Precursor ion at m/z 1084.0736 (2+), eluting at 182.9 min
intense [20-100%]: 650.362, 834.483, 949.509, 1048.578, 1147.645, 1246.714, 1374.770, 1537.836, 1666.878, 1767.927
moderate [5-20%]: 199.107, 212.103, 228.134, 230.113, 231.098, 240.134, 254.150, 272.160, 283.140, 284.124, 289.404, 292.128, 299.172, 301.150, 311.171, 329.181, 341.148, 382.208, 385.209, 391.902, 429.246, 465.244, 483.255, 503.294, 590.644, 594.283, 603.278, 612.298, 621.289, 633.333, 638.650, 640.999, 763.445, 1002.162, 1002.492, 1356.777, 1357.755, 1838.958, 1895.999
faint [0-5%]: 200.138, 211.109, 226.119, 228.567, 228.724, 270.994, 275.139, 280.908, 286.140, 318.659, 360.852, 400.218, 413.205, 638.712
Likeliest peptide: TAVGATEYQVVVDAIFGTGIR (confidence 99%)
Modified residues: none; Formula: C97H155N25O31; Theoretical neutral mass: 2166.1321 Da; Share of listed intensity explained: 82%; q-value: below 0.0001; Observed mass: 2166.133 Da; Stretches of unproven order: T1-V3, G17-R21
Annotated peaks: 200.138 (int. QV-CO), 212.103 (int. GAT-H2O), 228.134 (int. QV), 230.113 (int. GAT), 231.098 (int. TE), 254.150 (b(3)-H2O), 272.160 (b(3)), 286.140 (int. VDA), 292.128 (int. YQ), 299.172 (int. AVGA), 311.171 (b(4)-H2O), 329.181 (b(4)), 382.208 (b(5)-H2O), 385.209 (int. VVDA), 400.218 (b(5)), 429.246 (y(4)-NH3), 483.255 (b(6)-H2O), 503.294 (y(5)), 612.298 (b(7)-H2O), 633.333 (y(6)-NH3), 650.362 (y(6)), 763.445 (y(7)), 834.483 (y(8)), 949.509 (y(9)), 1002.492 (b(10)-H2O), 1048.578 (y(10)), 1147.645 (y(11)), 1246.714 (y(12)), 1357.755 (y(13)-NH3), 1374.770 (y(13)), 1537.836 (y(14)), 1666.878 (y(15)), 1767.927 (y(16)), 1838.958 (y(17)), 1895.999 (y(18))

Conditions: The sample derives from Chlorobaculum tepidum TLS. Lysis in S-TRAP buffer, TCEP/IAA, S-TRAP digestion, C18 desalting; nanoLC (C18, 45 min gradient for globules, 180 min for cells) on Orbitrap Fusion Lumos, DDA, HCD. The sample: material: whole cell lysate; time: 20 hours post incubation. Digest: trypsin. Peptide fragmentation: HCD.